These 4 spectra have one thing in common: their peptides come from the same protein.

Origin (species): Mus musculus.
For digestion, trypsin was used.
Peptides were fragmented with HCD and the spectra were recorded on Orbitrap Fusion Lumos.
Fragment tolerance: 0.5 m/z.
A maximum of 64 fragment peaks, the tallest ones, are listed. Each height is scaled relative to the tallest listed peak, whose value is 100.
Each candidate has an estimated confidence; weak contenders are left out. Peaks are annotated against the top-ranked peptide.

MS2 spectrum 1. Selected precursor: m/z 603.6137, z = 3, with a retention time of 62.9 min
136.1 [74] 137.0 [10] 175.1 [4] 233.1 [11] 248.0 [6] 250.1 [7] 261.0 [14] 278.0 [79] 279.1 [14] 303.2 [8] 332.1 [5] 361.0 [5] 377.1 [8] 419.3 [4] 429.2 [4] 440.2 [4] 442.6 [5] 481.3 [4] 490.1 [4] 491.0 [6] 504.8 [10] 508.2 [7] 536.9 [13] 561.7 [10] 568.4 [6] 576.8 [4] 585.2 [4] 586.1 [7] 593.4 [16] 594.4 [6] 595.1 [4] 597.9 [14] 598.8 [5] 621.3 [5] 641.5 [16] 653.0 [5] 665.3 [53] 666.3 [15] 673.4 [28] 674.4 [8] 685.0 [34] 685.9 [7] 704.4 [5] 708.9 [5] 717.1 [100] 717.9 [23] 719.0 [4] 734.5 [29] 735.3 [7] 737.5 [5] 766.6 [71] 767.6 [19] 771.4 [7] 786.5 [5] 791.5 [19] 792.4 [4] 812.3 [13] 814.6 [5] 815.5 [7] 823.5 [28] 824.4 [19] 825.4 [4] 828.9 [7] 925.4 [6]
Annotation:
mz,ion
136.1,imm Y
175.1,y1
250.1,a2
261.0,b2-NH3
278.0,b2
303.2,y2
377.1,b3
440.2,y3
442.6,b7^2
536.9,y8^2
568.4,y4
593.4,y9^2
597.9,parent-H2O^3
621.3,b10^2
665.3,y5
666.3,y5 M+1
673.4,y10^2
685.0,b11^2
717.1,y11^2
766.6,y12^2
812.3,y6
823.5,y13^2
925.4,y7
Plausible peptides:
- YNVSC[Carbamidomethyl]IM[Oxidation]IM[Oxidation]PQHQR (0.99)

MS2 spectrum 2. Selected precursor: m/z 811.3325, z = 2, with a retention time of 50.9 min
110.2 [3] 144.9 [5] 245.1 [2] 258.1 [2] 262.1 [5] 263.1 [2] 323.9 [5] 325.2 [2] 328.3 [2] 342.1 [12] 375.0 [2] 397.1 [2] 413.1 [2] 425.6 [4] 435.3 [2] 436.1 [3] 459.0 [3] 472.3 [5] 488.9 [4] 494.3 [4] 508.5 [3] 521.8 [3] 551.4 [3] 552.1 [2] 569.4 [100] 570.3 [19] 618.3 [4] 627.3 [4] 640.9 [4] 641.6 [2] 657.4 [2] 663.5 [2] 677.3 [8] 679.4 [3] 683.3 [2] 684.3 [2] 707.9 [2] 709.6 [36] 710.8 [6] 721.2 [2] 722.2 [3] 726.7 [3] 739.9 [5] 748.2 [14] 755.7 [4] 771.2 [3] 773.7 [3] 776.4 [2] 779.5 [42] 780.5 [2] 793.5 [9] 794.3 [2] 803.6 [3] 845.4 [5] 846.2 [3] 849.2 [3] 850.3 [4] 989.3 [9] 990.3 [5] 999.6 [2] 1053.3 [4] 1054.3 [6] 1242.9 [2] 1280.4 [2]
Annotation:
mz,ion
110.2,imm H
245.1,y2-NH3
262.1,y2
342.1,b3
472.3,y4
551.4,y5-H2O
569.4,y5
570.3,y5 M+1
618.3,b5
640.9,y10^2
709.6,y11^2
1053.3,b8
Plausible peptides:
- GFHM[Oxidation]EC[Carbamidomethyl]C[Carbamidomethyl]DPPLSR (0.99)

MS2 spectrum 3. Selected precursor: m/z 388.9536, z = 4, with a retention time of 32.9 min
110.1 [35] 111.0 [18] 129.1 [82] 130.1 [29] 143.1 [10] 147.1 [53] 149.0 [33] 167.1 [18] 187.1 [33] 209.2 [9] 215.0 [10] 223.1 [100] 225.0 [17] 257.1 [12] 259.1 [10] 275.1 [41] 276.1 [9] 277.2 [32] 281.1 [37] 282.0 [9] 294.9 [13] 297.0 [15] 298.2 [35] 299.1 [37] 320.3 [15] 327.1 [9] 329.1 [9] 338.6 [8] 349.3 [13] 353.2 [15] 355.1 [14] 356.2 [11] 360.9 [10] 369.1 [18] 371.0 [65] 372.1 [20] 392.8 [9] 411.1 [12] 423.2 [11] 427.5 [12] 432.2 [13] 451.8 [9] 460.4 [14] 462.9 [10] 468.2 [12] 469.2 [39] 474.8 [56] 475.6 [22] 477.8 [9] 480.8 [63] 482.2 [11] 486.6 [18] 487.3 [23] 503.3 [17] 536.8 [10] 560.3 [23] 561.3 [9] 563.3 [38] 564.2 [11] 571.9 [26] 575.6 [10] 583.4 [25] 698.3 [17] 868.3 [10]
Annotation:
mz,ion
110.1,imm H
129.1,y1-H2O
147.1,y1
275.1,y2
349.3,y6^2
392.8,y7^2
411.1,b3
480.8,y13^3
482.2,b4
486.6,y9^2
503.3,y4
560.3,y5
561.3,y5 M+1
571.9,y11^2
Plausible peptides:
- IC[Carbamidomethyl]HAVSTSHGLDKK (0.99)

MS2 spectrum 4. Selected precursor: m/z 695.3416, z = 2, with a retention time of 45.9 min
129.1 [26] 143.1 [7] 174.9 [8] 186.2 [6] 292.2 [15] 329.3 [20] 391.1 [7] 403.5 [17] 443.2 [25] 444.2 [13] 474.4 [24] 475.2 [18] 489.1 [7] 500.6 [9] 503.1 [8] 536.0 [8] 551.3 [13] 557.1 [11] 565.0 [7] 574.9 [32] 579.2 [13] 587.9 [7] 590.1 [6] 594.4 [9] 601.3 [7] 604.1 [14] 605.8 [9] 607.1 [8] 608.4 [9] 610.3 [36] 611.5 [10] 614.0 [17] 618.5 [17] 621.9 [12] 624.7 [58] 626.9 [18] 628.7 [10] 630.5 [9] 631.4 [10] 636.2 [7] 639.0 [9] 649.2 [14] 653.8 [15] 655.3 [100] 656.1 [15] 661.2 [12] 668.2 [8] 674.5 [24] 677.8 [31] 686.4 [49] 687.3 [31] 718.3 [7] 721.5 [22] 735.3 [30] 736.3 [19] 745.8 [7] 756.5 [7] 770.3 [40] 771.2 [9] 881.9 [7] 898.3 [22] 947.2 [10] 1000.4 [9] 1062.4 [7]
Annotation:
mz,ion
143.1,a2
329.3,y3 or b4
443.2,y4
474.4,b9^2 or b5-H2O
574.9,y10^2
601.3,y11-H2O^2
608.4,b12^2
610.3,y11^2
655.3,y6
656.1,y6 M+1
686.4,parent-H2O^2
718.3,b7-NH3
735.3,b7
770.3,y7
771.2,y7 M+1
898.3,y8
Plausible peptides:
- GLASYKDPDNPGR (0.99)

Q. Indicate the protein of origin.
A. Histone acetyltransferase KAT6B (Kat6b, Q8BRB7).